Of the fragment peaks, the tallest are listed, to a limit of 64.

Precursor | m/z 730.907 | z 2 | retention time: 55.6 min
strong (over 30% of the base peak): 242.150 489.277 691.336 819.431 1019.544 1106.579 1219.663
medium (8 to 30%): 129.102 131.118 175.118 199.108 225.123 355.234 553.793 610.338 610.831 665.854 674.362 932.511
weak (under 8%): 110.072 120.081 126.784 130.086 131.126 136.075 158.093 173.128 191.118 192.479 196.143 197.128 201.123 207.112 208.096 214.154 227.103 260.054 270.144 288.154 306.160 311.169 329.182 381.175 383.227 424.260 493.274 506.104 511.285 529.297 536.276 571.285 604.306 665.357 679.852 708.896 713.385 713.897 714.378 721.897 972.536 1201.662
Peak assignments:
158.09 y1-NH3
173.13 internal IS-CO
175.12 y1
201.12 internal IS
214.15 a2
225.12 b2-NH3
242.15 b2
270.14 internal ISS-H2O
288.15 internal ISS
311.17 internal QIS-H2O
329.18 internal QIS
355.23 b3
424.26 b4-H2O
489.28 y4
511.29 b5-H2O
529.30 b5
553.79 y10^2
604.31 y5
610.34 y11^2
665.36 y12-H2O^2
665.85 y12-NH3^2
674.36 y12^2
691.34 y6
721.90 precursor-H2O^2
819.43 y7
932.51 y8
972.54 b9
1019.54 y9
1106.58 y10
1201.66 y11-H2O
1219.66 y11
Suggested sequence: LQISSIKSDNVTR (99%)
Chemical formula: C61H109N19O22 | Theoretical neutral mass: 1459.7995 Da | Bonds covered: 10 of 12 | From protein: Omega-amidase NIT2 (NIT2, Q9NQR4) | Organism: Homo sapiens | Order not shown by the fragments: N10-T12

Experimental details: The sample was sourced from Homo sapiens. For these spectra the fragmentation method was HCD.